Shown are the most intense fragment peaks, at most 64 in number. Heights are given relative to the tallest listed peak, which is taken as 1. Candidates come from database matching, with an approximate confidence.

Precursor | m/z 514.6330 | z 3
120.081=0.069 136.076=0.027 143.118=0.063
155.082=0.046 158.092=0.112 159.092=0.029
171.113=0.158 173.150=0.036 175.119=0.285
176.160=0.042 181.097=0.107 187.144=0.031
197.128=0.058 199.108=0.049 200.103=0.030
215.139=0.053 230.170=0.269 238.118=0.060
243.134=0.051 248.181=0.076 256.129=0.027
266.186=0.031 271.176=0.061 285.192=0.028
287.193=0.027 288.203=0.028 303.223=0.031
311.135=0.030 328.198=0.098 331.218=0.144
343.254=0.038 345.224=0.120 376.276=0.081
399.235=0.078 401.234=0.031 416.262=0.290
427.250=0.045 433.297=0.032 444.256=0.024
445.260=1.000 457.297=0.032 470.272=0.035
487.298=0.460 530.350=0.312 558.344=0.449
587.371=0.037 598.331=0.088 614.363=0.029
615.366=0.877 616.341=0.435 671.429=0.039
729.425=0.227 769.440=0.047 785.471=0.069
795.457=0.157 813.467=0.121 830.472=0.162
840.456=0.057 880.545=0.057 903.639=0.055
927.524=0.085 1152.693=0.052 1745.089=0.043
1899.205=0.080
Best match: [TMT6plex]-TNLGPTLEAAGLR
How sure: 99%
Close rivals: -
Monoisotopic mass: 1540.8776 Da | Explained intensity: 85% | Bonds covered: 12 of 12 | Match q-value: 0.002 | Neutral mass: 1540.877 Da | Residues whose order the peaks leave open: none
Fragment annotation: 175.12 (y(1) +R), 288.20 (y(2) +L), 345.22 (y(3) +G), 416.26 (y(4) +A), 487.30 (y(5) +A), 616.34 (y(6) +E), 729.43 (y(7) +L), 830.47 (y(8) +T), 927.52 (y(9) +P), 331.22 (b(1) +[TMT6plex]-T), 445.26 (b(2) +N), 558.34 (b(3) +L), 615.37 (b(4) +G), 813.47 (b(6) +PT), 158.09 (y(1)-NH3), 271.18 (y(2)-NH3), 328.20 (y(3)-NH3), 399.24 (y(4)-NH3), 470.27 (y(5)-NH3), 427.25 (b(2)-H2O), 795.46 (b(6)-H2O), 303.22 (a(1)), 530.35 (a(3)), 587.37 (a(4)), 785.47 (a(6)), 143.12 (int LG-CO), 155.08 (int GP), 171.11 (int LG), 181.10 (int PT-H2O), 187.14 (int TL-CO), 197.13 (int TL-H2O), 199.11 (int PT), 200.10 (int AAG), 215.14 (int TL), 238.12 (int GPT-H2O), 243.13 (int LE), 256.13 (int GPT), 230.17 (cleaved tag)

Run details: Cleavage enzyme: trypsin. Instrument: Q Exactive. Peaks come from MaxQuant's processed lists, in which most multiply charged fragments are given as 1+.